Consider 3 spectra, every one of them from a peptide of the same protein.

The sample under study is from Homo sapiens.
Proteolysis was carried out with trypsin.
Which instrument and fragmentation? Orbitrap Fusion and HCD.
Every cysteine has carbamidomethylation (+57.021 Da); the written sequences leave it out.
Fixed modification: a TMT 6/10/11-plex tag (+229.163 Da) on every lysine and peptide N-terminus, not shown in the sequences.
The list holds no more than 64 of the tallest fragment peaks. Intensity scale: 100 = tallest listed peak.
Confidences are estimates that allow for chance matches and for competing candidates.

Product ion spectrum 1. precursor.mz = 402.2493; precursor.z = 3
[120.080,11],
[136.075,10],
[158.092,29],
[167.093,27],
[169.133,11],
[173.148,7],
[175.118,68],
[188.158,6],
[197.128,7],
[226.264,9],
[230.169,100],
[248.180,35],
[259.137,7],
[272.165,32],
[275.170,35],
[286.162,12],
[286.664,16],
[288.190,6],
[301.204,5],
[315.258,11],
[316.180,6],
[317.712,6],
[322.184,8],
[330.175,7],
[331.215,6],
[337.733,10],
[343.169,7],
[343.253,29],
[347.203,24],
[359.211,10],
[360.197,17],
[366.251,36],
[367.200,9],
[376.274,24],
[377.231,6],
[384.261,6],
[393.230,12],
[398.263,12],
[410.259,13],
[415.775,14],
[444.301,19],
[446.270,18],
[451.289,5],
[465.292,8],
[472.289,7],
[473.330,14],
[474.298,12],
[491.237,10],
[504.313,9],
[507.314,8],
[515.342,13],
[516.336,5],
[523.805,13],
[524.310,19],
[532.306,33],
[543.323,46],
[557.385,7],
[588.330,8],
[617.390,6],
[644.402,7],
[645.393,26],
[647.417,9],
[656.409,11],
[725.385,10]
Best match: YRLPVATR (confidence 99%)
Peak assignments:
mz,ion
175.118,y1
347.203,y3
446.270,y4
543.323,y5
272.165,y5(2+)
656.409,y6
393.230,b1
275.170,b2(2+)
465.292,b6(2+)
158.092,y1-NH3
259.137,y2-NH3
330.175,y3-NH3
532.306,b2-NH3
644.402,b3-H2O
645.393,b3-NH3
136.075,Imm-Y
230.169,whole tag

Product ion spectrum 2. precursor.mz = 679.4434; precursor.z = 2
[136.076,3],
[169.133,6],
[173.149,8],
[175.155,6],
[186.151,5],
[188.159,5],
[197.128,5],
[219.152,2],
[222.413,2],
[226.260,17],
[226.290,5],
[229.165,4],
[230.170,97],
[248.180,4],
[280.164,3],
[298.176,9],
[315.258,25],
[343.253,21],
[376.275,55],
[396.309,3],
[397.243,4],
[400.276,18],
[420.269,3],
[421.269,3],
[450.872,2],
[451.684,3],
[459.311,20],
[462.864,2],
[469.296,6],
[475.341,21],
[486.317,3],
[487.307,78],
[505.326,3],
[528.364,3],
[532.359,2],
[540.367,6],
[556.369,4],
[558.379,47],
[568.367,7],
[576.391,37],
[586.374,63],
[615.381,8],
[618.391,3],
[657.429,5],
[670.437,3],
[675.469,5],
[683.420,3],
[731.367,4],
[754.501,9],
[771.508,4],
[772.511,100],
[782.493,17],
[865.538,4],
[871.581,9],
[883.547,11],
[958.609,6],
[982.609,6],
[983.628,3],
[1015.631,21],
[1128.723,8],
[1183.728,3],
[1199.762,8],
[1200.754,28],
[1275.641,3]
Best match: LGSVPVTVK (confidence 99%)
Peak assignments:
mz,ion
376.275,y1
475.341,y2
576.391,y3
772.511,y5
871.581,y6
958.609,y7
1015.631,y8
343.253,b1
400.276,b2
487.307,b3
586.374,b4
683.420,b5
782.493,b6
883.547,b7
982.609,b8
558.379,y3-H2O
754.501,y5-H2O
469.296,b3-H2O
568.367,b4-H2O
865.538,b7-H2O
315.258,a1
459.311,a3
670.437,parent-H2O(2+)
169.133,int(VP-CO)
197.128,int(VP)
280.164,int(PVT-H2O)
298.176,int(PVT)
397.243,int(VPVT)
230.170,whole tag

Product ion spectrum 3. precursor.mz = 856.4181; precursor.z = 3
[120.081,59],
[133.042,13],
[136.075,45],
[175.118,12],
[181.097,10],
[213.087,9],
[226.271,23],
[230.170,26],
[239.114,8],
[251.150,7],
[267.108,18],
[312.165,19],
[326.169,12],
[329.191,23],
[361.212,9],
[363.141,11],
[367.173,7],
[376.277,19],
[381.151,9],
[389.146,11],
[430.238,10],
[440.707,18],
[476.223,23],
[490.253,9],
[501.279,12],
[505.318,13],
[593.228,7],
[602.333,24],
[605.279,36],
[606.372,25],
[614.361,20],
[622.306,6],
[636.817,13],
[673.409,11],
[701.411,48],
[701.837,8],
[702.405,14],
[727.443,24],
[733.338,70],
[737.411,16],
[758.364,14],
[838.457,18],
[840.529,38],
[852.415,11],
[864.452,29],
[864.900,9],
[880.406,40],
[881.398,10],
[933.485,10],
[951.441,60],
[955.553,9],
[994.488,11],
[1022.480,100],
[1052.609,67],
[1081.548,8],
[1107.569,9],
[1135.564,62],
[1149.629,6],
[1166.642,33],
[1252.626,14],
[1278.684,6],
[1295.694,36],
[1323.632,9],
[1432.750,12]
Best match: DSLGVYCIDAYNETMTEK (confidence 99%)
Peak assignments:
mz,ion
376.277,y1
505.318,y2
606.372,y3
737.411,y4
838.457,y5
1081.548,y7
602.333,b4
701.411,b5
864.452,b6
1252.626,b9
1323.632,b10
673.409,a5
133.042,Imm-C(cam)
136.075,Imm-Y
230.170,whole tag

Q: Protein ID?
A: TRPM8 channel-associated factor 1 (TCAF1, Q9Y4C2).

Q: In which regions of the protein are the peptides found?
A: DSLGVYCIDAYNETMTEK (120-137), YRLPVATR (472-479), LGSVPVTVK (624-632).

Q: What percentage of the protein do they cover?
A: Sequence coverage: 35/921 residues, 4%.